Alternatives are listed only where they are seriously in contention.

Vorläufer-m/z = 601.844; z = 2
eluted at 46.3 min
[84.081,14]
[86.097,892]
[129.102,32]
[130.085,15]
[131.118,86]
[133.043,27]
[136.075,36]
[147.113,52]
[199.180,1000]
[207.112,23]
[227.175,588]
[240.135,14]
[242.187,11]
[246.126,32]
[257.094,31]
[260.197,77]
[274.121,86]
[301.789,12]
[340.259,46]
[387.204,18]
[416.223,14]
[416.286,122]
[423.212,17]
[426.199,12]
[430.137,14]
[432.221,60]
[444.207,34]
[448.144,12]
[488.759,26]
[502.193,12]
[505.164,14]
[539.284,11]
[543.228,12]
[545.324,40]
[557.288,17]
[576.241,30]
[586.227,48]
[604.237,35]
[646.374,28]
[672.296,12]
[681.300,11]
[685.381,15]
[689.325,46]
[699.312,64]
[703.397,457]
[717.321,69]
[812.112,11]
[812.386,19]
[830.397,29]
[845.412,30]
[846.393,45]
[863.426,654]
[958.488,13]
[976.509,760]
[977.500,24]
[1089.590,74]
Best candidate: IILC(+57.02)GTEGVIK [0.99]
Modifications: carbamidomethylation on C4; Theoretical neutral mass: 1201.6740 Da; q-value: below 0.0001; Residues the ladder does not order: G8-V9
Ion assignments: 147.113 = y1; 260.197 = y2; 416.286 = y4; 545.324 = y5; 646.374 = y6; 703.397 = y7; 863.426 = y8; 432.221 = y8^2; 976.509 = y9; 488.759 = y9^2; 1089.590 = y10; 227.175 = b2; 340.259 = b3; 129.102 = y1-H2O; 130.085 = y1-NH3; 242.187 = y2-H2O; 685.381 = y7-H2O; 845.412 = y8-H2O; 846.393 = y8-NH3; 423.212 = y8-H2O^2; 199.180 = a2; 246.126 = internal LC(+57.02)-CO; 274.121 = internal LC(+57.02); 387.204 = internal ILC(+57.02); 84.081 = immonium K-NH3; 86.097 = immonium L/I; 133.043 = immonium C(cam)

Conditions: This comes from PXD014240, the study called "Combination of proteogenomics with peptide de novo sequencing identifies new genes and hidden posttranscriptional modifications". Species: Sordaria macrospora. Sample conditions: strain: R19027 (wild type); genotype: wild type; genome: PRJNA391581; material: mycelium; time: 7 days; medium: BMM liquid medium; method: trypsin digestion, pH 8. Peptides were produced with trypsin as the protease.